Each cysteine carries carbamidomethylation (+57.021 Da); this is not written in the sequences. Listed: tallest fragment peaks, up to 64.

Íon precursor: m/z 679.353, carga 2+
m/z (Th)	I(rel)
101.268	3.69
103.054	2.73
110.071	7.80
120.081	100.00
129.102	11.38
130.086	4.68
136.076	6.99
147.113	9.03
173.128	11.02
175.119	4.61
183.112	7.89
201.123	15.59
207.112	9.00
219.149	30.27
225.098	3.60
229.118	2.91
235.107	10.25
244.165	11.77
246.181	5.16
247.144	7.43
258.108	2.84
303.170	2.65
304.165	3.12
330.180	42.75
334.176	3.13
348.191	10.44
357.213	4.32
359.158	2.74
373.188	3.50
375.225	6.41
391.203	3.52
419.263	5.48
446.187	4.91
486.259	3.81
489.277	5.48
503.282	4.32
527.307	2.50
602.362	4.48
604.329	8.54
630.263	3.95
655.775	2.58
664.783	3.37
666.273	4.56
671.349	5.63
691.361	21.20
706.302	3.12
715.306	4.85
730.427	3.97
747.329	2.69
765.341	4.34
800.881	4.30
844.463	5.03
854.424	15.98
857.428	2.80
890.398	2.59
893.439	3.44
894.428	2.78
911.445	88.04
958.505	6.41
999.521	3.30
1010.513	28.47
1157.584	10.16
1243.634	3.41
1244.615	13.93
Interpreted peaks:
m/z 147.11: y1 +K
m/z 246.18: y2 +V
m/z 375.23: y3 +E
m/z 503.28: y4 +Q
m/z 604.33: y5 +T
m/z 691.36: y6 +S
m/z 854.42: y7 +Y
m/z 911.45: y8 +G
m/z 1010.51: y9 +V
m/z 1157.58: y10 +F
m/z 1244.62: y11 +S
m/z 201.12: b2 +IS
m/z 348.19: b3 +F
m/z 129.10: y1-H2O
m/z 130.09: y1-NH3
m/z 357.21: y3-H2O
m/z 486.26: y4-NH3
m/z 893.44: y8-H2O
m/z 894.43: y8-NH3
m/z 183.11: b2-H2O
m/z 330.18: b3-H2O
m/z 173.13: a2
m/z 207.11: int. SF-CO
m/z 219.15: int. FV-CO
m/z 229.12: int. EV
m/z 235.11: int. SF
m/z 247.14: int. FV
m/z 258.11: int. QE
m/z 304.17: int. FVG
m/z 334.18: int. SFV
m/z 359.16: int. TQE
m/z 446.19: int. STQE
m/z 120.08: imm(F)
m/z 136.08: imm(Y)
Best candidate: ISFVGYSTQEVK (99%)
Calculated mass: 1356.6925 Da
Intensity explained: 80%
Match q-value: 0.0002
From protein: Uncharacterized protein (PBR_0808, D8E0I3)
Neutral mass: 1356.691 Da
Stretches of unproven order: none

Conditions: Sample organism: Segatella baroniae B14. Prevotella bryantii B14 was grown anaerobically with or without monensin (ethanol vehicle control) and sampled over 72 h for label-free proteomics. The design compares monensin-treated and control cultures across time points, with triplicate cultures. Protein extraction, SDS-PAGE, in-gel tryptic digest, STAGE tips; nano-LC (C18, 110 min gradient) on Q Exactive HF-X, label-free quantification with MaxQuant. Conditions of this sample: strain: B14; material: cells; medium: M2-B. Protease for the digest: trypsin. Fragmentation used: HCD.